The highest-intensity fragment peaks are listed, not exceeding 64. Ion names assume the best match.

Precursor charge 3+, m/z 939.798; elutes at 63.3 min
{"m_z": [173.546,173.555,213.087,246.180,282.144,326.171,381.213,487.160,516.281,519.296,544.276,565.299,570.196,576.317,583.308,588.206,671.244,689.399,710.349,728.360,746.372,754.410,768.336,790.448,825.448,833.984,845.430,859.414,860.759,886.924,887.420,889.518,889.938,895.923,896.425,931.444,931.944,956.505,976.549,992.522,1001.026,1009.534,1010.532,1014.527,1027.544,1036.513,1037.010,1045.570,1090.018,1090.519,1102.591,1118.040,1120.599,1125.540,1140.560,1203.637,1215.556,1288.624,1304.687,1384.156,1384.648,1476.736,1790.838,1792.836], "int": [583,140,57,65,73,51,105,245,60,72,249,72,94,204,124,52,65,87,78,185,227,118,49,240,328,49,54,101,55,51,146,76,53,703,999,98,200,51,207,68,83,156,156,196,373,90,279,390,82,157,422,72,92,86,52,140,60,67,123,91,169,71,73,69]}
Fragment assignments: 246.180 y(2), 282.144 b(3)-H2O, 381.213 int. PPSV, 487.160 int. PGC[Carbamidomethyl]GD, 519.296 y(4), 544.276 int. PPSVY, 565.299 b(6)-H2O, 576.317 y(5), 583.308 b(6), 588.206 int. PGC[Carbamidomethyl]GDT, 689.399 y(6), 728.360 b(7)-H2O, 746.372 b(7), 790.448 y(7), 886.924 y(18)-H2O 2+, 889.518 y(8), 895.923 y(18) 2+, 896.425 y(18) 2+ 13C, 931.444 y(19) 2+, 931.944 y(19) 2+ 13C, 956.505 b(9), 976.549 y(9), 1009.534 b(10)-H2O, 1010.532 b(10)-H2O 13C, 1027.544 b(10), 1036.513 y(21) 2+, 1045.570 y(10), 1102.591 y(11), 1118.040 y(22) 2+, 1203.637 y(12), 1304.687 y(13), 1476.736 y(15), 1790.838 y(18)
Likeliest peptide: TTPPSVYPLAPGC[Carbamidomethyl]GDTTGS[Dehydrated]SVTLGC[Carbamidomethyl]LVK, high
Modified residues: carbamidomethylation on C13, dehydration on S19 and carbamidomethylation on C25 | Elemental formula: C122H197N31O41S2 | Calculated mass: 2816.3725 Da | Intensity explained: 64% | Cleavages seen: 16 of 27 | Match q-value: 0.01

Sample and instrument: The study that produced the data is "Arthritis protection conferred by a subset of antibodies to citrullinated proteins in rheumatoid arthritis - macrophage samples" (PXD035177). Sample: Mus musculus. Sample details: material: macrophage protein extract; treatment: LPS stimulation overnight; dose: 500 ng/ml LPS; extract: immunoprecipitation with biotinylated monoclonal antibody. Proteins were cut into peptides with trypsin. Data were collected with HCD fragmentation on Orbitrap Fusion Lumos.